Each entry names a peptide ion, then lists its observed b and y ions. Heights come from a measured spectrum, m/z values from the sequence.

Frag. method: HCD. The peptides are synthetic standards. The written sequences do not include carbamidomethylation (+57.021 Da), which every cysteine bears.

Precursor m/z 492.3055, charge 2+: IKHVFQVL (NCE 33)
132.1019 100 y1
231.1703 54 y2
239.6604 1 b4++
242.1863 22 b2
313.1947 7 b5++
359.2289 2 y3
377.2239 13 b6++
379.2452 27 b3
426.7581 7 b7++
435.7634 1 y7++
478.3136 46 b4
506.2973 2 y4
625.3820 16 b5
742.4246 3 y6
753.4406 42 b6
852.5090 8 b7
870.5196 4 y7

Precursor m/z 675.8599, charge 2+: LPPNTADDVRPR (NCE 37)
175.1190 26 y1
211.1441 15 b2
272.1717 20 y2
522.2651 10 y9++
527.3412 38 y4
570.7914 73 y10++
619.3178 100 y11++
642.3682 20 y5
929.4799 11 y8
1043.5228 9 y9
1140.5756 43 y10

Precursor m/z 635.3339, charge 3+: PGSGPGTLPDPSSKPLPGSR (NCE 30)
155.0815 7 b2
175.1190 5 y1
242.1135 4 b3
299.1350 6 b4
416.2252 11 y4
464.7642 3 y9++
513.2905 100 y10++
554.2569 11 b7
619.3304 16 y12++
626.3621 67 y6
667.3409 16 b8
726.3963 5 y14++
803.4334 15 y16++
831.9441 8 y17++
879.4207 40 b10
903.9709 29 y19++
1025.5739 6 y10
1237.6536 6 y12

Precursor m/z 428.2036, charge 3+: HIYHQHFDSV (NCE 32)
118.0863 100 y1
205.1183 79 y2
251.1503 88 b2
276.1399 5 b4++
340.1692 16 b5++
408.6986 65 b6++
414.2136 29 b3
482.2328 11 b7++
539.7463 45 b8++
551.2725 18 b4
583.2623 8 b9++
604.2725 9 y5
679.3311 50 b5
816.3900 7 b6

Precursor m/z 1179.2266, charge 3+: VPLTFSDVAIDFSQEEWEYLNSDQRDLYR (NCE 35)
175.1190 65 y1
197.1284 100 b2
310.2125 18 b3
338.1823 16 y2
411.2602 25 b4
425.7301 27 y6++
451.2664 98 y3
526.7596 5 y8++
558.3286 3 b5
566.2933 23 y4
640.3231 2 y10++
721.8548 9 y11++
760.3876 14 b7
786.3761 3 y12++
850.4530 59 y6
879.4157 20 y13++
943.9370 9 y14++
965.4799 3 y7
1008.4583 3 y15++
1052.5120 5 y8
1072.4875 3 y16++
1116.0037 5 y17++
1166.5549 3 y9
1189.5378 36 y18++
1247.0513 9 y19++
1279.6389 2 y10
1303.5934 5 y20++
1339.1119 9 y21++
1388.6461 11 y22++
1442.7023 3 y11
1446.1595 4 y23++
1489.6755 4 y24++

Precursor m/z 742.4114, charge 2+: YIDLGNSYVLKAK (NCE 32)
147.1128 26 y1
218.1499 24 y2
277.1547 42 b2
346.2449 20 y3
392.1816 87 b3
459.3289 32 y4
546.8242 14 y10++
558.3973 11 y5
604.3377 17 y11++
660.8797 8 y12++
721.4607 12 y6
808.4927 15 y7
922.5356 15 y8
979.5571 89 y9
1025.4939 6 b9
1092.6411 38 y10
1207.6681 100 y11
1320.7522 5 y12

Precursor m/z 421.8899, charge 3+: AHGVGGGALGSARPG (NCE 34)
173.0921 13 y2
209.1033 15 b2
244.1348 3 y5++
266.1248 12 b3
268.6324 1 b7++
272.6455 1 y6++
304.1510 1 b8++
329.1876 6 y7++
329.1932 6 y3
365.1932 6 b4
400.2303 16 y4
422.2146 3 b5
479.2361 3 b6
487.2623 22 y5
536.2576 26 b7
544.2838 100 y6
546.2889 2 b13++
607.2947 46 b8
657.3679 7 y7
720.3787 1 b9
777.4002 1 b10

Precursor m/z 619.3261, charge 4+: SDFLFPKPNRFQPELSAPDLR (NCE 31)
175.1190 17 y1
250.6450 41 y4++
288.2030 89 y2
403.2299 10 y3
499.2693 7 y9++
500.2827 90 y4
547.2899 6 y14+++
563.2986 15 y10++
571.3198 29 y5
601.8195 6 b10++
658.3519 92 y6
675.3537 10 b11++
739.3830 100 b12++
767.3952 8 b20+++
771.4359 44 y7
820.4312 63 y14++
835.4349 31 b7
852.4307 71 b14++
900.4785 11 y8
908.9727 15 b15++
997.5313 7 y9

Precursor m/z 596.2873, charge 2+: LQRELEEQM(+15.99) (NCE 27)
166.0532 100 y1
242.1499 11 b2
294.1118 25 y2
385.2138 2 b6++
398.2510 11 b3
423.1544 8 y3
449.7351 10 b7++
513.7643 12 b8++
527.2936 14 b4
539.7453 2 y8++
552.1970 6 y4
640.3777 51 b5
665.2811 2 y5
769.4203 84 b6
794.3237 2 y6
898.4629 96 b7
950.4247 21 y7
1026.5215 100 b8
1078.4834 4 y8

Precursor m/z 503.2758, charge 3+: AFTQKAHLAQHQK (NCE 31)
147.1128 8 y1
219.1128 22 b2
275.1714 7 y2
320.1605 2 b3
362.7086 4 y6++
392.7086 6 b7++
412.2303 7 y3
431.2381 6 y7++
449.2507 3 b8++
466.7567 5 y8++
530.8041 17 y9++
540.2889 5 y4
594.8334 13 y10++
611.3260 21 y5
617.3280 3 b11++
645.3573 100 y11++
647.3511 2 b6
681.3573 4 b12++
718.8915 12 y12++
724.4100 11 y6
784.4100 4 b7
861.4689 7 y7
932.5061 9 y8
1060.6011 4 y9

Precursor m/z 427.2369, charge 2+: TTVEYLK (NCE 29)
147.1128 27 y1
203.1026 35 b2
260.1969 26 y2
302.1711 1 b3
326.1892 2 y5++
376.7131 2 y6++
423.2602 34 y3
431.2137 2 b4
552.3028 48 y4
651.3712 100 y5
752.4189 32 y6

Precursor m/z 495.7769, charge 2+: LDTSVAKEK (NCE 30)
147.1128 29 y1
229.1183 85 b2
276.1554 12 y2
330.1660 8 b3
381.7214 53 y7++
404.2504 13 y3
439.2349 41 y8++
475.2875 41 y4
574.3559 24 y5
661.3879 45 y6
762.4356 100 y7
844.4411 9 b8
877.4625 69 y8